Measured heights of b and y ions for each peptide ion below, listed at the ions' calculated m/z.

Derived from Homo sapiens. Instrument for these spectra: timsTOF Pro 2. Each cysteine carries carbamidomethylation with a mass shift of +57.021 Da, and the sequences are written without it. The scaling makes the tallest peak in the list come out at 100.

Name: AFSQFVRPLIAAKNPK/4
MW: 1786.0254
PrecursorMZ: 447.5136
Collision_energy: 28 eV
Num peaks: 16
219.113 35 b2
244.166 31 y2
371.235 50 y7²⁺
486.303 33 y4
554.353 38 y10²⁺
557.341 24 y5
603.888 30 y11²⁺
628.378 35 y6
677.422 100 y12²⁺
741.451 24 y13²⁺
741.462 18 y7
784.967 37 y14²⁺
836.441 22 b7
854.546 12 y8
951.599 16 y9
1107.700 23 y10

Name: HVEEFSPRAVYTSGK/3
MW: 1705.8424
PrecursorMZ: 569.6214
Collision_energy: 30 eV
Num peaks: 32
237.135 14 b2
291.166 26 y3
366.177 16 b3
392.214 13 y4
441.246 18 y8²⁺
489.772 19 y9²⁺
491.741 26 b8²⁺
495.220 22 b4
527.259 19 b9²⁺
533.288 17 y10²⁺
555.277 52 y5
576.793 11 b10²⁺
606.822 27 y11²⁺
642.288 11 b5
654.346 11 y6
658.325 27 b11²⁺
671.344 30 y12²⁺
708.849 38 b12²⁺
725.383 21 y7
729.320 11 b6
735.865 100 y13²⁺
752.365 19 b13²⁺
780.876 13 b14²⁺
785.399 68 y14²⁺
881.484 4 y8
978.537 12 y9
982.474 15 b8
1053.511 4 b9
1065.569 8 y10
1152.580 3 b10
1315.643 9 b11
1341.680 5 y12

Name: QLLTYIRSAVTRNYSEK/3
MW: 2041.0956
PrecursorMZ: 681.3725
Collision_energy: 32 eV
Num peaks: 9
355.234 58 b3
655.844 42 y11²⁺
712.386 25 y12²⁺
793.918 28 y13²⁺
844.442 18 y14²⁺
897.442 21 y7
900.984 100 y15²⁺
948.502 35 b16²⁺
957.526 46 y16²⁺

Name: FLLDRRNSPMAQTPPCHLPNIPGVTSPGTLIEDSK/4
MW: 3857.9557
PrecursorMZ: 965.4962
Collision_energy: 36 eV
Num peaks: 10
591.298 65 y5
700.867 100 y14²⁺
862.957 32 y17²⁺
959.504 49 y9
1068.036 46 b18²⁺
1068.044 58 y20²⁺
1147.584 15 y11
1230.641 56 b10
1303.674 28 y13
1400.727 7 y14

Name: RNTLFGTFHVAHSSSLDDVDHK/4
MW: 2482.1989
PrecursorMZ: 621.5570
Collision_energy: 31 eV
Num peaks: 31
243.145 100 b4²⁺
284.172 70 y2
372.199 11 b3
485.283 37 b4
498.267 49 y4
537.778 23 b9²⁺
587.312 46 b10²⁺
613.294 47 y5
622.830 37 b11²⁺
632.352 87 b5
689.373 31 b6
691.360 83 b12²⁺
705.336 38 y13²⁺
728.321 56 y6
734.876 43 b13²⁺
773.866 40 y14²⁺
778.392 40 b14²⁺
790.421 46 b7
821.908 52 b15²⁺
841.405 37 y7
847.400 64 y15²⁺
897.924 46 y16²⁺
926.435 57 y17²⁺
928.437 42 y8
935.963 12 b17²⁺
937.489 43 b8
993.477 20 b18²⁺
1074.548 20 b9
1173.616 25 b10
1239.560 14 y11
1310.597 23 y12

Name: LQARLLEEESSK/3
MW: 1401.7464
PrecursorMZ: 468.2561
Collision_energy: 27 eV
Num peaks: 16
321.177 63 y3
450.219 24 y4
467.740 72 y8²⁺
545.791 57 y9²⁺
579.262 48 y5
581.309 100 y10²⁺
582.372 34 b5
628.828 35 b11²⁺
645.338 91 y11²⁺
695.456 49 b6
708.305 40 y6
821.389 46 y7
824.499 47 b7
934.473 45 y8
953.541 62 b8
1090.574 16 y9

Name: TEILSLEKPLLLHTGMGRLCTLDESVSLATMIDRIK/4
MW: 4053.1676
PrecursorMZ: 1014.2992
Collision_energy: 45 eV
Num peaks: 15
344.182 100 b3
416.298 82 y3
531.325 70 y4
644.409 61 y5
775.449 55 y6
789.414 35 y14²⁺
845.956 89 y15²⁺
876.497 36 y7
896.480 85 y16²⁺
947.534 58 y8
1132.119 20 b20²⁺
1147.650 72 y10
1182.643 71 b21²⁺
1233.629 54 y22²⁺
1352.683 58 y24²⁺

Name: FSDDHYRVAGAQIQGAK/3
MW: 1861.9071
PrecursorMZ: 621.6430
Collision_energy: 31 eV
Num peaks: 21
235.108 94 b2
275.171 58 y3
461.196 100 b7²⁺
465.162 56 b4
516.314 33 y5
546.249 72 b9²⁺
549.823 9 y11²⁺
602.221 43 b5
631.354 67 y12²⁺
674.307 63 b12²⁺
699.884 41 y13²⁺
715.410 50 y7
730.849 59 b13²⁺
772.431 40 y8
814.911 93 y15²⁺
823.390 64 b15²⁺
843.468 46 y9
858.427 68 y16²⁺
858.908 82 b16²⁺
1219.549 47 b11
1261.701 43 y12

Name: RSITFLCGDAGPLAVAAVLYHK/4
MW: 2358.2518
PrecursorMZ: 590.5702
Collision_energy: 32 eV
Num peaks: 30
284.172 27 y2
357.224 26 b3
365.716 39 y6²⁺
401.235 44 y7²⁺
447.235 21 y3
458.272 29 b4
486.287 10 y9²⁺
560.319 17 y4
591.356 28 y11²⁺
605.341 100 b5
619.866 33 y12²⁺
638.311 39 b12²⁺
655.385 43 y13²⁺
659.388 12 y5
712.898 46 y14²⁺
718.425 61 b6
730.425 39 y6
741.409 76 y15²⁺
801.462 21 y7
821.424 32 y16²⁺
900.530 19 y8
935.477 21 b8
971.567 31 y9
1050.504 19 b9
1084.651 6 y10
1178.562 18 b11
1181.704 30 y11
1238.726 14 y12
1309.763 27 y13
1481.811 18 y15

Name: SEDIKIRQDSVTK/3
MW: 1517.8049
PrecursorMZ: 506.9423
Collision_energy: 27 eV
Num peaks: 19
248.160 22 y2
332.109 25 b3
421.740 22 b7²⁺
434.261 17 y4
473.769 22 y8²⁺
537.817 64 y9²⁺
543.283 25 b9²⁺
549.288 17 y5
586.799 6 b10²⁺
594.359 22 y10²⁺
636.333 19 b11²⁺
651.872 100 y11²⁺
677.346 16 y6
686.372 16 b6
686.857 21 b12²⁺
716.394 12 y12²⁺
833.448 12 y7
946.532 7 y8
1074.627 10 y9

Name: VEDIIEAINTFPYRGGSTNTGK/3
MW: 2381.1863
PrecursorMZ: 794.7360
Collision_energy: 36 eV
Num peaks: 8
344.145 73 b3
457.229 63 b4
570.313 52 b5
906.947 66 y17²⁺
963.489 100 y18²⁺
1020.031 54 y19²⁺
1077.545 89 y20²⁺
1118.548 65 b21²⁺

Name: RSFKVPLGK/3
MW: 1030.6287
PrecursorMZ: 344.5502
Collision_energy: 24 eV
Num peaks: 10
204.134 68 y2
257.173 48 y5²⁺
309.690 30 b5²⁺
317.218 59 y3
391.209 46 b3
414.271 75 y4
513.340 30 y5
519.304 100 b4
618.372 37 b5
641.434 49 y6

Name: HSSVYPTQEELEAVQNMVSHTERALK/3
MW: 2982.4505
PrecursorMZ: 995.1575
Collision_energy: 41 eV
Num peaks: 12
411.199 62 b4
471.262 56 y8²⁺
574.262 56 b5
700.820 100 b12²⁺
717.425 53 y6
1106.555 52 y19²⁺
1158.506 45 b10
1205.605 18 y21²⁺
1287.137 60 y22²⁺
1380.187 27 y24²⁺
1413.727 19 y12
1423.703 48 y25²⁺